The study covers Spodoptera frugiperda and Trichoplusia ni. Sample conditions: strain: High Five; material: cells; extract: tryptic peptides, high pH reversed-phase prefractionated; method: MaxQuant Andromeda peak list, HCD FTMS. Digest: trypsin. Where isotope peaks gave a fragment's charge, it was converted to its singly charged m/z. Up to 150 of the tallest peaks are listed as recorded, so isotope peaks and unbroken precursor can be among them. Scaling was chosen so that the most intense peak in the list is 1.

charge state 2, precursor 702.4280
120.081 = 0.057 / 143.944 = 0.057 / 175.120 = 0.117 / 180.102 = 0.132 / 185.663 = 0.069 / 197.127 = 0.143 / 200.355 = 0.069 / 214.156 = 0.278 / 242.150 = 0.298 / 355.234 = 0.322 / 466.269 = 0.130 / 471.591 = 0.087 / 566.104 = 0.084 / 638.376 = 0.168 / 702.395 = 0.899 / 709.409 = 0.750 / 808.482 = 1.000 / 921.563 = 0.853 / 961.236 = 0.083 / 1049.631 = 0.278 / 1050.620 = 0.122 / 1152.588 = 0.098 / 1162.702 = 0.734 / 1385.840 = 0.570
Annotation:
y1	175.120
y6	638.376
y7	709.409
y8	808.482
y9	921.563
y10	1049.631
y11	1162.702
b2	242.150
b3	355.234
b4-NH3	466.269
a2	214.156
Sequences that fit:
* QLLQLVAAHLAAR	confident, 99%
Mods: none | Chemical formula: C63H110N20O16 | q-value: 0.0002 | From protein: Protein mahjong isoform X1 (LOC113492348, A0A7E5VBG2) | Protein positions: 827-839 | Observed mass: 1402.841 Da | Residues the ladder does not order: Q1-L2, A8-A12